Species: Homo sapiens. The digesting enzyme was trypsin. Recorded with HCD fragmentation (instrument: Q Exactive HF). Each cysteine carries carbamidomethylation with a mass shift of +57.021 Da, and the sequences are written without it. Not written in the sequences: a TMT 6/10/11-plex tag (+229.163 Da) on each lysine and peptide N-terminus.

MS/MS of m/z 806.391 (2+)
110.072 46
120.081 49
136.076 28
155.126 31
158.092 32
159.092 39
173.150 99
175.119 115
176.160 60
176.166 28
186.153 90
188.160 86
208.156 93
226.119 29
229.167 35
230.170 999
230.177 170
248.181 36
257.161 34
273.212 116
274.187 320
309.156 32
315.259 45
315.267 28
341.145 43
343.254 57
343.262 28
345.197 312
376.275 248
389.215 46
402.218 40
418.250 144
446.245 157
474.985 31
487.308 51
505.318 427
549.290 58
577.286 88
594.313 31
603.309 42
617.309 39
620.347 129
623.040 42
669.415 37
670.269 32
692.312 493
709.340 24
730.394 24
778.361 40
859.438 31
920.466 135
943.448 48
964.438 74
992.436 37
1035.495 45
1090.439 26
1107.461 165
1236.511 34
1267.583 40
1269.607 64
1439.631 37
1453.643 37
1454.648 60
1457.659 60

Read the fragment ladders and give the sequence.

Precursor m/z 806.391 at 2+ works out to 1610.767 Da neutral mass.

From a start of water plus a proton (19.018), the y ions read from the C-terminal end:
y1 376.275: +357.257 = K(+229.16)
y2 505.318: +129.043 = E
y3 620.347: +115.029 = D
y5 920.466: +300.119 = maybe H + Y, or N + W; order not shown
y6 1035.495: +115.029 = D
y8 1267.583: +232.088 = maybe M + T; order not shown
Spacing between the final y ion and MH+: 344.19 = D with the terminal +229.16

b series, read from the N-terminus, starting from a proton (1.007):
b1 345.197: +344.190 = D with the terminal +229.16
b2 446.245: +101.048 = T
b3 577.286: +131.041 = M
b4 692.312: +115.026 = D
b6 992.436: +300.124 = maybe H + Y, or N + W; order not shown
b7 1107.461: +115.025 = D
b8 1236.511: +129.050 = E
From the end of the b ladder to the whole peptide (MH+, less water): 357.25 = K(+229.16)

These steps get as far as DTMD{300.124}DEK, leaving the gaps open.

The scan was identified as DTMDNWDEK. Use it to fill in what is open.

300.124: NW, 300.122 by calculation
The peptide's calculated mass is 1610.765 Da.

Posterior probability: 0.99
Peak labels:
230.170,cleaved tag
692.312,b4
505.318,y2
345.197,b1
376.275,y1
1107.461,b7
446.245,b2
418.250,a2
920.466,y5
620.347,y3
577.286,b3
964.438,a6
549.290,a3
487.308,y2-H2O
1035.495,y6
1267.583,y8
159.092,immonium W
992.436,b6
1236.511,b8
1090.439,b7-NH3